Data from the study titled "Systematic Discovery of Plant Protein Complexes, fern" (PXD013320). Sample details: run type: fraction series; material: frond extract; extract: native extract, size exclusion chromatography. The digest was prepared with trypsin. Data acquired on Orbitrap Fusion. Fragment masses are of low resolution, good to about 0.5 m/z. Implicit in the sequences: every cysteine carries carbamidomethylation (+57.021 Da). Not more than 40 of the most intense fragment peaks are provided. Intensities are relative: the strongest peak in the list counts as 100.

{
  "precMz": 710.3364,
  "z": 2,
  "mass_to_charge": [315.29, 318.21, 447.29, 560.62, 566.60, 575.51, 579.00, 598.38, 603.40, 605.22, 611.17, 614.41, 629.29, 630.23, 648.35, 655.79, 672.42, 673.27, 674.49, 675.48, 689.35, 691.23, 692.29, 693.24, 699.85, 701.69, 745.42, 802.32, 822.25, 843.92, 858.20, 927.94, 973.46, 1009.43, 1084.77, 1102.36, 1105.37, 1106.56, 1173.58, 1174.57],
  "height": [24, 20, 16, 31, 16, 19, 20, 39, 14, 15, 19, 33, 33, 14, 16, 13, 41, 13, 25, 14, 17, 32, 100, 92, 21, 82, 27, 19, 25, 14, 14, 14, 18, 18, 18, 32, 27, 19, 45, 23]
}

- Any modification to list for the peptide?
  Yes. Reportable: oxidation on M1 and oxidation on M7.

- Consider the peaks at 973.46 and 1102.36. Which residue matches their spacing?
  The match is glutamate (E): gap 128.90, residue mass 129.04.

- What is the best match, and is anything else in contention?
  1. M[+15.9949]VAEDLM[+15.9949]PWPAK - firm

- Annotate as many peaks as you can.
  {"315.29": "y_3", "318.21": "b_3", "447.29": "b_4", "598.38": "y_5", "701.69": "precursor-H2O(2+)", "745.42": "y_6", "822.25": "b_7", "973.46": "y_8", "1102.36": "y_9", "1105.37": "b_9", "1106.56": "b_9 M+1", "1173.58": "y_10", "1174.57": "y_10 M+1"}

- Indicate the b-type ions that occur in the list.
  b3, b4, b7 and b9.

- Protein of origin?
  UTP--glucose-1-phosphate uridylyltransferase (KP509_39G026800, A0A8T2PZY5), residues 173 to 184.

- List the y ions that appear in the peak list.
  y3, y5, y6, y8, y9 and y10.